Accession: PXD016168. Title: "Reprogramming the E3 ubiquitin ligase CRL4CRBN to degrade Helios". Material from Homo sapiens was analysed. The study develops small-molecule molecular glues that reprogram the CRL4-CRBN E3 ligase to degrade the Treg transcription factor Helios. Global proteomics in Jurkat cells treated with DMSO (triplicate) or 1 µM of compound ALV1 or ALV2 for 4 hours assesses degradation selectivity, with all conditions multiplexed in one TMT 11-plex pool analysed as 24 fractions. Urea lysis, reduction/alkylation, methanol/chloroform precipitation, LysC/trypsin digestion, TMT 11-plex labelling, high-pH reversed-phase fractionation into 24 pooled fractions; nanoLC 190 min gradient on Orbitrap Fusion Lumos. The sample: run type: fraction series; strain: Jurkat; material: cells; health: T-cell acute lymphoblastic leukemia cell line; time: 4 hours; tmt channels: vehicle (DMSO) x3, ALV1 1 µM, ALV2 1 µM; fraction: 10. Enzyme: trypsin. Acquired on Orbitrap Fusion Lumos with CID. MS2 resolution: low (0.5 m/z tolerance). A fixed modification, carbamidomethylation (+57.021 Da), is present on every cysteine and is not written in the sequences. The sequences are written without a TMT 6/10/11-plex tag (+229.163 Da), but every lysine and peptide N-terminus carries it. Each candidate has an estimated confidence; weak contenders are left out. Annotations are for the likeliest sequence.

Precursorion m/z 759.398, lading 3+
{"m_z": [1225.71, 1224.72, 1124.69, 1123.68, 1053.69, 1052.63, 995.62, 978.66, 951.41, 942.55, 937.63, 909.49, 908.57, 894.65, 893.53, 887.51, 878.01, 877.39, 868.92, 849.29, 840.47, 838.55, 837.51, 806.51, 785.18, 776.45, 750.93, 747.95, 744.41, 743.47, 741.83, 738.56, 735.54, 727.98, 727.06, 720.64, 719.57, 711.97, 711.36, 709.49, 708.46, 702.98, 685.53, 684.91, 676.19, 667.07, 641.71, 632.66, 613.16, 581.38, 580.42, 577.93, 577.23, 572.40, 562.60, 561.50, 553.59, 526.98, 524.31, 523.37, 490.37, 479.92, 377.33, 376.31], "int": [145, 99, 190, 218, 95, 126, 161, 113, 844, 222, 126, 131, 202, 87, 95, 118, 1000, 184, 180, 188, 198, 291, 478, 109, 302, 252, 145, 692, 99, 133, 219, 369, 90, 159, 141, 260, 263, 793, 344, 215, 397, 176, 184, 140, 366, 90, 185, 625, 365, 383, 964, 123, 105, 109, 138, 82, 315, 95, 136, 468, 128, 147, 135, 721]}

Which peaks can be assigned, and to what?
y1: 376.31
y2: 523.37
y3: 580.42
y4: 708.46
y5: 837.51
y6: 908.57
y7: 995.62
y8: 1052.63
y8^2+: 526.98
b4: 572.40
b5: 719.57
b6: 806.51
b7: 893.53
b9: 1123.68
b9^2+: 562.60
b10: 1224.72
b10^2+: 613.16
b12^2+: 684.91
b14^2+: 785.18
b15^2+: 849.29
b16^2+: 877.39
b17^2+: 951.41
b9-H2O^2+: 553.59
b13-H2O^2+: 711.36
b11^2+ or y10^2+: 641.71
y1 isotope: 377.33
y2 isotope: 524.31
y3 isotope: 581.38
y4 isotope: 709.49
y5 isotope: 838.55
y6 isotope: 909.49
y8 isotope: 1053.69
b9 isotope: 1124.69

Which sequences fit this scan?
AVTAFSSTETGSAEQGFK (99%)

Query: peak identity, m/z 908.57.
m/z 908.57 corresponds to y6, i.e. the last 6 residues (AEQGFK), charge 1+.

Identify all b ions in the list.
b4, b5, b6, b7, b9, b10, b12, b14, b15, b16 and b17.